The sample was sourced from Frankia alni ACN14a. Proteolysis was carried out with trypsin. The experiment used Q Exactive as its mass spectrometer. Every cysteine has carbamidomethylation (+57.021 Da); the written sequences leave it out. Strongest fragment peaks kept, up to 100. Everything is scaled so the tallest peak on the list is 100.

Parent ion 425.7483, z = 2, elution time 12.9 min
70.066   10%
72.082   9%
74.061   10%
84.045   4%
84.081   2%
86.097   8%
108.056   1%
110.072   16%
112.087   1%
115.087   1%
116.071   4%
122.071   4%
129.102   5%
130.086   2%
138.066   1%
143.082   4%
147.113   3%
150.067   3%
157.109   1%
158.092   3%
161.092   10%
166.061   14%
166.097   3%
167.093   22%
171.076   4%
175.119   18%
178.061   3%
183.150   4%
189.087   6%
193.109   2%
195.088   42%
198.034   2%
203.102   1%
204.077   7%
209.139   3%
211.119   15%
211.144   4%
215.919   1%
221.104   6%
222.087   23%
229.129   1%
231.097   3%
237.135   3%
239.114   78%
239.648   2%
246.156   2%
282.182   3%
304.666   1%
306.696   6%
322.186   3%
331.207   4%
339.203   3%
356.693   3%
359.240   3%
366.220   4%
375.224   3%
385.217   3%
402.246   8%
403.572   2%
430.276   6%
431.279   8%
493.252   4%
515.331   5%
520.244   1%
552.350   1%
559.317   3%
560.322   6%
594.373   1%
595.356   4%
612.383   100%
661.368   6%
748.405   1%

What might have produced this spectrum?
THPLAGVR (99%)

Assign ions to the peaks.
imm. P at 70.066, imm. V at 72.082, a1 at 74.061, imm. L/I at 86.097, imm. H at 110.072, imm. R-NH3 at 112.087, y1-H2O at 157.109, y1-NH3 at 158.092, y1 at 175.119, int PL-CO at 183.150, a2 at 211.119, int PL at 211.144, b2-H2O at 221.104, b2 at 239.114, int PLA at 282.182, y6 2+ at 306.696, y3 at 331.207, int PLAG at 339.203, y7 2+ at 375.224, y4-NH3 at 385.217, y4 at 402.246, y5 at 515.331, y6-NH3 at 595.356, y6 at 612.383